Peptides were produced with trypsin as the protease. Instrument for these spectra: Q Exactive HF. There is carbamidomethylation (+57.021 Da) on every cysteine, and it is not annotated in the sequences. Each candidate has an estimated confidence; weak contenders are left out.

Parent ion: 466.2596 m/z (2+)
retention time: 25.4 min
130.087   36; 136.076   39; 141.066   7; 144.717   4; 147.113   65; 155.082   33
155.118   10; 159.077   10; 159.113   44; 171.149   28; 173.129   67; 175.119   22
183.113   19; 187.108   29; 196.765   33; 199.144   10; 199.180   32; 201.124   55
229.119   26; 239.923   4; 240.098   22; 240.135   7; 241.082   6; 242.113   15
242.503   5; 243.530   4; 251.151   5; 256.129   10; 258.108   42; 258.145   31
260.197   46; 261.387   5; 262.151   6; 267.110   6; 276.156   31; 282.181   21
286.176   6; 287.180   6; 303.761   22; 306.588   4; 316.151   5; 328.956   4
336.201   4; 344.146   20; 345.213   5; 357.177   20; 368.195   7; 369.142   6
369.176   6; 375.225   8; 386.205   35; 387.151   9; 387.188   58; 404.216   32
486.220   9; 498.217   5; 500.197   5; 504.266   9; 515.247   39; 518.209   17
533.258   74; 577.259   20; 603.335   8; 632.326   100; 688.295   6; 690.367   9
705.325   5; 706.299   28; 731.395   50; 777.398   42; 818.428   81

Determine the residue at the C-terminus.
Lysine (K)

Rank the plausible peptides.
LSVVEQEK (confidence 99%)

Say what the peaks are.
147.11 y1, 276.16 y2, 404.22 y3, 533.26 y4, 632.33 y5, 731.40 y6, 818.43 y7, 201.12 b2, 130.09 y1-NH3, 258.15 y2-H2O, 386.21 y3-H2O, 387.19 y3-NH3, 515.25 y4-H2O, 183.11 b2-H2O, 282.18 b3-H2O, 173.13 a2, 159.11 SV-CO internal, 171.15 VV-CO internal, 187.11 SV internal, 199.14 VV internal, 229.12 VE internal, 240.10 EQ-H2O internal, 258.11 EQ internal, 286.18 SVV internal, 357.18 VEQ internal, 369.14 EQE-H2O internal, 387.15 EQE internal, 486.22 VEQE internal
Further peaks fit a co-eluting peptide: GPSSVEDIK [z=2] - 155.08 b2, 242.11 b3, 260.20 y2, 375.23 y3, 504.27 y4, 603.34 y5, 690.37 y6, 777.40 y7